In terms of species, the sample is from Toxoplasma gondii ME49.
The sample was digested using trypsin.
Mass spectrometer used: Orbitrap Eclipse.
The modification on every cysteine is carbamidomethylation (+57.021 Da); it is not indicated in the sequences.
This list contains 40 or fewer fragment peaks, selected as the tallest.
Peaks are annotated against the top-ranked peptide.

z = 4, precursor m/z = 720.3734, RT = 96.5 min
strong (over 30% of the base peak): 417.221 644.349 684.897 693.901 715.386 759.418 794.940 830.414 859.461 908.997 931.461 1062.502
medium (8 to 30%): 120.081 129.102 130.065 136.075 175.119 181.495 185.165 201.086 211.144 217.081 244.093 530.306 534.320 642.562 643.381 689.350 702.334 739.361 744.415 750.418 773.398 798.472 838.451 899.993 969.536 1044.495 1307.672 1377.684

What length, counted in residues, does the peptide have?
A total of 26 residues.

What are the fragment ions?
- 175.119: y1+
- 417.221: y4+
- 530.306: y5+
- 644.349: y6+
- 715.386: y7+
- 830.414: y8+
- 931.461: y9+
- 1062.502: y10+
- 534.320: b9++
- 643.381: b11++
- 693.901: b12++
- 759.418: b13++
- 794.940: b14++
- 859.461: b15++
- 908.997: b16++
- 1044.495: y10-H2O+
- 211.144: b4-NH3++
- 684.897: b12-H2O++
- 750.418: b13-H2O++
- 899.993: b16-H2O++
- 185.165: a2+
- 201.086: int AE
- 217.081: int TD
- 120.081: immonium F

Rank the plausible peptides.
VLKPHIHELFATMAEVMTDANLGNAR [0.99]

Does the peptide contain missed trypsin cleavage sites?
No, none.

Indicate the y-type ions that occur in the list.
y1, y4, y5, y6, y7, y8, y9 and y10.

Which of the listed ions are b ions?
b9, b11, b12, b13, b14, b15 and b16.